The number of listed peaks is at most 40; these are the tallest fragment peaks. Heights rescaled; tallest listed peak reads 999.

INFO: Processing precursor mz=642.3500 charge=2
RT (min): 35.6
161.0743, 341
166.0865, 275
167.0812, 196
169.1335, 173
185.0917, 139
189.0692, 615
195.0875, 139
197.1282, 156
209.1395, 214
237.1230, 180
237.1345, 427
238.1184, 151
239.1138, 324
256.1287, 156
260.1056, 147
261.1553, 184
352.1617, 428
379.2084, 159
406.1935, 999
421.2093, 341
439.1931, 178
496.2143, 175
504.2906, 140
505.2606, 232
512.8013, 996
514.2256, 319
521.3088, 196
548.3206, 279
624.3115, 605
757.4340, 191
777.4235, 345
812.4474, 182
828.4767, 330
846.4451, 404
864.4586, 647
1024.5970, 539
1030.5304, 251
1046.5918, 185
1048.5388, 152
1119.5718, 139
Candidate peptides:
1) GMAPVAHVLFNK	99%
PTMs: none | Mass error: -0.1 ppm | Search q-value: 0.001 | Cleavage: one end was not made by the enzyme | Order not shown by the fragments: G1-M2, P4-V5, H7-V8, L9-F10, N11-K12
Fragment annotation:
161.0743, 341 "a(2)"
166.0865, 275 "?"
167.0812, 196 "?"
169.1335, 173 "?"
185.0917, 139 "?"
189.0692, 615 "b(2)"
195.0875, 139 "?"
197.1282, 156 "?"
209.1395, 214 "?"
237.1230, 180 "?"
237.1345, 427 "?"
238.1184, 151 "?"
239.1138, 324 "?"
256.1287, 156 "?"
260.1056, 147 "b(3)"
261.1553, 184 "y(2)"
352.1617, 428 "?"
379.2084, 159 "?"
406.1935, 999 "?"
421.2093, 341 "?"
439.1931, 178 "?"
496.2143, 175 "?"
504.2906, 140 "internal-PVAHV"
505.2606, 232 "?"
512.8013, 996 "y(9) 2+"
514.2256, 319 "?"
521.3088, 196 "y(4)"
548.3206, 279 "y(10) 2+"
624.3115, 605 "?"
757.4340, 191 "y(6)"
777.4235, 345 "?"
812.4474, 182 "?"
828.4767, 330 "y(7)"
846.4451, 404 "?"
864.4586, 647 "?"
1024.5970, 539 "y(9)"
1030.5304, 251 "?"
1046.5918, 185 "?"
1048.5388, 152 "?"
1119.5718, 139 "b(11)-H2O"

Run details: Conditions of this sample: organism: Botrytis cinerea; strain: B05.10; material: mycelium; genotype: wild type; medium: YEPD; extract: anti-lactyllysine enriched tryptic peptides. Proteins were cut into peptides with trypsin. MS2 spectra: HCD, acquired on Q Exactive HF.